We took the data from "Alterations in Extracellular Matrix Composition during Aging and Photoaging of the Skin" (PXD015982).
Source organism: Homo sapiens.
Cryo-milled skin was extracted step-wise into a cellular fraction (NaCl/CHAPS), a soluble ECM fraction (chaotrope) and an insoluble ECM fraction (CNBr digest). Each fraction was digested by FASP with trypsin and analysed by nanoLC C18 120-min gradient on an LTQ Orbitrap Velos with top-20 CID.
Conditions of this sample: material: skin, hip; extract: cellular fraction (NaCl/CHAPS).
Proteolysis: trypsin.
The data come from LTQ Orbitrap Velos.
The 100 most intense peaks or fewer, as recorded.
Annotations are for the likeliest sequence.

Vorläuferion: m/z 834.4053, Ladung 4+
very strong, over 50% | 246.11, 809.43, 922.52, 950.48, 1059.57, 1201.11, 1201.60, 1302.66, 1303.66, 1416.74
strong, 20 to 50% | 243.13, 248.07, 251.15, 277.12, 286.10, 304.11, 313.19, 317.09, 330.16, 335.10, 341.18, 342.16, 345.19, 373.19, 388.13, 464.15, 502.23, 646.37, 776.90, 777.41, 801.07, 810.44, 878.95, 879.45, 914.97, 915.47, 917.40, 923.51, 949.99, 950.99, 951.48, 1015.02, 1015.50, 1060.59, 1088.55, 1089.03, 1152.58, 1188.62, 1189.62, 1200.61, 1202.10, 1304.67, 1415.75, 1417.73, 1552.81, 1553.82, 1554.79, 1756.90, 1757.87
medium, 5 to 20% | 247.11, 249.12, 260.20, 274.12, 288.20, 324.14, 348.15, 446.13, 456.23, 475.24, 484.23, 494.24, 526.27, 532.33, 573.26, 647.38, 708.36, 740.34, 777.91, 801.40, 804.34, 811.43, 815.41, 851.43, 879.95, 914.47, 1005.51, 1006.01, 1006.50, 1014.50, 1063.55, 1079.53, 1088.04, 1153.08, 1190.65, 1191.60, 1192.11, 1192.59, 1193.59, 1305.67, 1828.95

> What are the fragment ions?
b3: 246.11
b3 isotope: 247.11
internal SSE-H2O: 286.10
y2: 288.20
internal SSE: 304.11
internal C[Carbamidomethyl]SS-H2O: 317.09
internal SEL: 330.16
internal C[Carbamidomethyl]SS: 335.10
b4-H2O: 341.18
internal GFH: 342.16
internal AFE: 348.15
internal PGAF: 373.19
internal C[Carbamidomethyl]SSE: 464.15
internal HLNE: 494.24
internal PGAFE: 502.23
y4: 532.33
y5: 646.37
y5 isotope: 647.38
y12++: 776.90
y12++ isotope: 777.41
y12++ 2nd isotope: 777.91
y6: 809.43
y6 isotope: 810.44
y14++: 878.95
y14++ isotope: 879.45
y14++ 2nd isotope: 879.95
y15++: 914.47
b9-H2O: 917.40
y7: 922.52
y16++: 949.99
y17-H2O++: 1005.51
y17-H2O++ isotope: 1006.01
y17++: 1014.50
y8: 1059.57
y18-NH3++: 1079.53
y18++: 1088.04
y9: 1188.62
y9 isotope: 1189.62
y21-H2O++: 1191.60
y21-H2O++ isotope: 1192.11
y21++: 1200.61
y21++ isotope: 1201.11
y10: 1302.66
y10 isotope: 1303.66
y10 2nd isotope: 1304.67
y10 3rd isotope: 1305.67
y11: 1415.75
y12: 1552.81
y12 isotope: 1553.82
y14: 1756.90

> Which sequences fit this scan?
- SGTIC[Carbamidomethyl]SSELPGAFEAAGFHLNEHLYNMIIR | secure

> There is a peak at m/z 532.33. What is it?
Ion: y4. m/z: 532.33. Corresponds to the last 4 residues (MIIR), charge 1+.

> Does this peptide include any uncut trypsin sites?
Zero.